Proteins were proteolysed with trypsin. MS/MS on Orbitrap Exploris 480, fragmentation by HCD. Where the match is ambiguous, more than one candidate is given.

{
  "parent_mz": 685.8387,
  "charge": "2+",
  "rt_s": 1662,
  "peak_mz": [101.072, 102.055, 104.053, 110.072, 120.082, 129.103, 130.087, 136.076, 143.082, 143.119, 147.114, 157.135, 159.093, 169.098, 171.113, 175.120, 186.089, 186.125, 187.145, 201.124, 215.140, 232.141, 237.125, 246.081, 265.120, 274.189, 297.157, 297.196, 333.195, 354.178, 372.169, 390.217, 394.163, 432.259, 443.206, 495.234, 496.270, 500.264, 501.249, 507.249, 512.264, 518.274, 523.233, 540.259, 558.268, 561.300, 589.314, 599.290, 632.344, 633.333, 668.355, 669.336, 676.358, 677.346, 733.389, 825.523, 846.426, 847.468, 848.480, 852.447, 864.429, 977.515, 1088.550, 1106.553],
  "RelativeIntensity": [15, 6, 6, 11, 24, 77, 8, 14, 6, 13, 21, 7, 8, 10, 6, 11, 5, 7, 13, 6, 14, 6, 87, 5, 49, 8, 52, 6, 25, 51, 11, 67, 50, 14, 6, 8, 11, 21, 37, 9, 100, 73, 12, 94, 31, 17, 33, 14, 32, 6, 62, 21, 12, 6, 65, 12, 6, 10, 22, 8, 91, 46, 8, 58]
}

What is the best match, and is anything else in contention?
TYEIMTAESIGR
Posterior probability: 99%

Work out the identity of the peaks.
175.120 → y1 +R
232.141 → y2 +G
432.259 → y4 +SI
561.300 → y5 +E
632.344 → y6 +A
733.389 → y7 +T
864.429 → y8 +M
977.515 → y9 +I
1106.553 → y10 +E
265.120 → b2 +TY
394.163 → b3 +E
507.249 → b4 +I
846.426 → y8-H2O
1088.550 → y10-H2O
237.125 → a2
102.055 → imm E
104.053 → imm M
136.076 → imm Y

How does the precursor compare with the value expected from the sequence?
Error +5.9 ppm vs. calculated m/z 685.8347.